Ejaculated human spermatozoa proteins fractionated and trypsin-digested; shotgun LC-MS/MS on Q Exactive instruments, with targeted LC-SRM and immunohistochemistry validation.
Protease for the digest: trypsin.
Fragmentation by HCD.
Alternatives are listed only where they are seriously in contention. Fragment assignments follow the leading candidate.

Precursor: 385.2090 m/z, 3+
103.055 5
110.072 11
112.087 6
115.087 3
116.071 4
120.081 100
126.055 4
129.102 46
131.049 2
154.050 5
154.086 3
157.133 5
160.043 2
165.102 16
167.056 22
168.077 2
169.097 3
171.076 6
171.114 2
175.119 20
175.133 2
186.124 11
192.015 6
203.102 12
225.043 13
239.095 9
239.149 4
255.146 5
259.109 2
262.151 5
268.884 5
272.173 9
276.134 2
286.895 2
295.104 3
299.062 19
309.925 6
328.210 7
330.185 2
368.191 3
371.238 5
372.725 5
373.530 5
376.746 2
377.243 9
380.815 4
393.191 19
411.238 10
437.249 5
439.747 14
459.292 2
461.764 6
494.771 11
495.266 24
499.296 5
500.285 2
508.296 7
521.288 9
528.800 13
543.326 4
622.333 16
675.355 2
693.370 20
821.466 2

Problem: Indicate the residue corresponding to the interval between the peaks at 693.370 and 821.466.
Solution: The gap is 128.096, which matches lysine (K), residue mass 128.095.

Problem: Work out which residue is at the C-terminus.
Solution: Arginine, symbol R.

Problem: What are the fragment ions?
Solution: {"112.087": "R-NH3 immonium", "120.081": "F immonium", "175.119": "y1", "186.124": "int. GK", "259.109": "b2-NH3", "262.151": "y2", "276.134": "b2", "393.191": "y3", "411.238": "y7^2", "439.747": "y8^2", "494.771": "y9-H2O^2", "495.266": "y9-NH3^2", "521.288": "y4", "622.333": "y5", "675.355": "y6-H2O", "693.370": "y6", "821.466": "y7"}

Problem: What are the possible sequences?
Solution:
1. FQGKATKMSR	0.99

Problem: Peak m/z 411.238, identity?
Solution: The ion y7^2 accounts for m/z 411.238: the last 7 residues (KATKMSR), charge 2+.

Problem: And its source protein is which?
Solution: Alanyl-tRNA editing protein Aarsd1 (AARSD1, Q9BTE6), residues 384 to 393.